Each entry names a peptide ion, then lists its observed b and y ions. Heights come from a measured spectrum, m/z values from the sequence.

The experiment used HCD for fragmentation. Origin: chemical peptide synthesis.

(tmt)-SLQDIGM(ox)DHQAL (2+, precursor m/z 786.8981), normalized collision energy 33
786.456: 10000 "b5"
685.832: 3101 "b10²⁺"
673.372: 2100 "b4"
621.803: 1600 "b9²⁺"
721.351: 1600 "b11²⁺"
1105.540: 600 "b8"
468.257: 500 "y4"
558.345: 400 "b3"
843.477: 400 "b6"
317.202: 300 "b1"
430.286: 300 "b2"
132.102: 200 "y1"
331.198: 200 "y3"
583.283: 200 "y5"
900.424: 200 "y8"
990.513: 200 "b7"
1242.599: 200 "b9"

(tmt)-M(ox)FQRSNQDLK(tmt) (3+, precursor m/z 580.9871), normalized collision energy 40
489.360: 10000 "y2"
376.276: 7144 "y1"
604.387: 3118 "y3"
682.878: 3118 "y9²⁺"
933.520: 1688 "y6"
846.488: 1299 "y5"
732.445: 1169 "y4"
377.206: 909 "b1"
609.344: 779 "y8²⁺"
524.274: 649 "b2"
545.314: 519 "y7²⁺"
626.801: 519 "b8²⁺"
652.333: 519 "b3"
245.184: 130 "y2²⁺"

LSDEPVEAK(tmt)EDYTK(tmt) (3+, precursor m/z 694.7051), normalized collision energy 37
819.461: 10000 "y10²⁺"
721.401: 5200 "y8²⁺"
656.879: 4500 "y7²⁺"
640.387: 3301 "y3"
770.935: 2800 "y9²⁺"
376.276: 2500 "y1"
621.361: 2300 "y6²⁺"
884.456: 2300 "y5"
316.150: 2100 "b3"
477.323: 2000 "y2"
755.414: 1400 "y4"
201.123: 1300 "b2"
941.496: 1200 "y12²⁺"
985.012: 1000 "y13²⁺"
883.982: 800 "y11²⁺"
445.193: 400 "b4"
803.396: 300 "b12²⁺"
1241.714: 300 "y6"
542.246: 200 "b5"
1441.794: 200 "y8"

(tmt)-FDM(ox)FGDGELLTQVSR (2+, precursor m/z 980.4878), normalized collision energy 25
1002.558: 10000 "y9"
492.266: 7700 "b2"
816.494: 2400 "y7"
1468.710: 2000 "y13"
377.239: 1700 "b1"
175.119: 1400 "y1"
590.326: 1000 "y5"
1174.606: 1000 "y11"
262.151: 800 "y2"
1144.482: 800 "b8"
1321.675: 800 "y12"
703.410: 700 "y6"
786.369: 700 "b4"
1257.566: 700 "b9"
489.278: 600 "y4"
639.301: 600 "b3"
1583.737: 600 "y14"
1117.585: 500 "y10"
1370.650: 500 "b10"
1599.756: 400 "b12"
1785.857: 400 "b14"
361.219: 300 "y3"
843.391: 300 "b5"

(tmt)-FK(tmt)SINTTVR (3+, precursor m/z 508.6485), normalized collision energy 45
175.119: 10000 "y1"
524.831: 4700 "b5²⁺"
411.268: 3999 "b3²⁺"
467.810: 2900 "b4²⁺"
377.239: 1600 "b1"
790.442: 1600 "y7"
575.355: 1100 "b6²⁺"
590.326: 1100 "y5"
274.187: 1000 "y2"
367.752: 1000 "b2²⁺"
375.235: 900 "y3"
476.283: 700 "y4"
703.410: 600 "y6"
574.353: 400 "y8²⁺"
821.529: 400 "b3"
1048.656: 300 "b5"

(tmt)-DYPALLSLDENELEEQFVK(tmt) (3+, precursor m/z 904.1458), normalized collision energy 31
376.276: 10000 "y1"
475.344: 5898 "y2"
902.518: 5000 "b6"
789.434: 4900 "b5"
622.413: 4500 "y3"
879.514: 3101 "y5"
676.350: 2700 "b4"
750.471: 2600 "y4"
989.551: 2600 "b7"
1008.556: 2600 "y6"
1121.640: 1600 "y7"
508.260: 1300 "b2"
1102.635: 1300 "b8"
1346.704: 1300 "b10"
1217.661: 1100 "b9"
1589.790: 800 "b12"
345.197: 500 "b1"
1460.747: 500 "b11"

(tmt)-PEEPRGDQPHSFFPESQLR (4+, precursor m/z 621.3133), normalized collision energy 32
729.389: 10000 "y6"
585.308: 7407 "b3"
487.242: 6294 "b11³⁺"
448.895: 5928 "y11³⁺"
569.788: 5557 "b8²⁺"
365.198: 3704 "y6²⁺"
458.232: 3704 "b10³⁺"
505.759: 2964 "b7²⁺"
633.315: 2964 "y16³⁺"
536.265: 2222 "b12³⁺"
876.457: 2222 "y7"
503.294: 1852 "y4"
686.844: 1852 "b10²⁺"
438.732: 1111 "y7²⁺"
456.266: 1111 "b2"
618.315: 1111 "b9²⁺"
632.336: 1111 "y5"
1023.526: 1111 "y8"
1110.558: 1111 "y9"
175.119: 741 "y1"
672.838: 741 "y11²⁺"
803.894: 741 "b12²⁺"

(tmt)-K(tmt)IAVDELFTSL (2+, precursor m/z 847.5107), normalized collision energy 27
687.924: 10000 "b8²⁺"
738.447: 9800 "b9²⁺"
614.389: 6099 "b7²⁺"
781.963: 3799 "b10²⁺"
493.326: 2800 "b5²⁺"
557.847: 2100 "b6²⁺"
320.182: 900 "y3"
1227.771: 900 "b7"
219.134: 800 "y2"
1374.840: 700 "b8"
467.250: 500 "y4"
985.645: 500 "b5"
1114.687: 400 "b6"
587.428: 300 "b1"
870.618: 300 "b4"
580.334: 200 "y5"
700.512: 200 "b2"
709.377: 200 "y6"
771.549: 200 "b3"

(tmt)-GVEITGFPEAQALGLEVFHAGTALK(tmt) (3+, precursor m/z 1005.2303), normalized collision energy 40
933.524: 10000 "b7"
786.456: 4900 "b6"
789.503: 4399 "y6"
718.466: 3899 "y5"
515.303: 2800 "b3"
376.276: 2400 "y1"
926.562: 2200 "y7"
628.387: 1801 "b4"
729.434: 1801 "b5"
1159.620: 1500 "b9"
489.360: 1400 "y2"
1073.630: 1400 "y8"
1230.657: 1400 "b10"
560.397: 1200 "y3"
386.260: 900 "b2"
661.445: 800 "y4"
1358.715: 800 "b11"
1429.752: 700 "b12"
463.785: 600 "y7²⁺"
1172.699: 600 "y9"
287.192: 500 "b1"
1301.741: 500 "y10"
1471.847: 500 "y12"
1542.837: 300 "b13"
1599.858: 300 "b14"
537.319: 200 "y8²⁺"
1414.826: 200 "y11"
1584.931: 200 "y13"
1841.985: 200 "b16"
736.427: 100 "y12²⁺"
1030.577: 100 "b8"
1655.968: 100 "y14"
1712.942: 100 "b15"

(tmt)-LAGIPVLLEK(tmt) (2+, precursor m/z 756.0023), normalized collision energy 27
584.397: 10000 "b4"
927.608: 8599 "y6"
343.254: 2400 "b1"
376.276: 1899 "y1"
414.291: 1801 "b2"
471.313: 1400 "b3"
1168.750: 900 "y9"
505.318: 800 "y2"
618.402: 800 "y3"
731.486: 800 "y4"
780.518: 800 "b6"
1097.713: 600 "y8"
1135.729: 500 "b9"
464.307: 400 "y6²⁺"
893.602: 400 "b7"
1006.686: 400 "b8"
1040.692: 300 "y7"
681.450: 200 "b5"
830.555: 200 "y5"

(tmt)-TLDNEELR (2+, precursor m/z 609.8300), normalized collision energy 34
175.119: 10000 "y1"
559.329: 10000 "b3"
660.331: 8335 "y5"
288.203: 6665 "y2"
931.457: 6665 "b6"
802.414: 5000 "b5"
417.246: 3333 "y3"
1044.541: 3333 "b7"
331.218: 1666 "b1"
673.372: 1666 "b4"
888.442: 1666 "y7"

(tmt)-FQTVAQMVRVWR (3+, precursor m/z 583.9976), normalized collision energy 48
505.297: 10000 "b2"
175.119: 9102 "y1"
606.345: 8198 "b3"
377.239: 7500 "b1"
460.267: 2700 "y3"
705.413: 2500 "b4"
361.198: 2400 "y2"
776.450: 1700 "b5"
904.509: 700 "b6"
523.290: 600 "y8²⁺"
623.348: 400 "y10²⁺"
645.863: 400 "b9²⁺"
1045.572: 400 "y8"
308.688: 300 "y4²⁺"
423.742: 300 "y6²⁺"
572.824: 300 "y9²⁺"
846.477: 300 "y6"
487.771: 200 "y7²⁺"
974.535: 200 "y7"
1134.618: 200 "b8"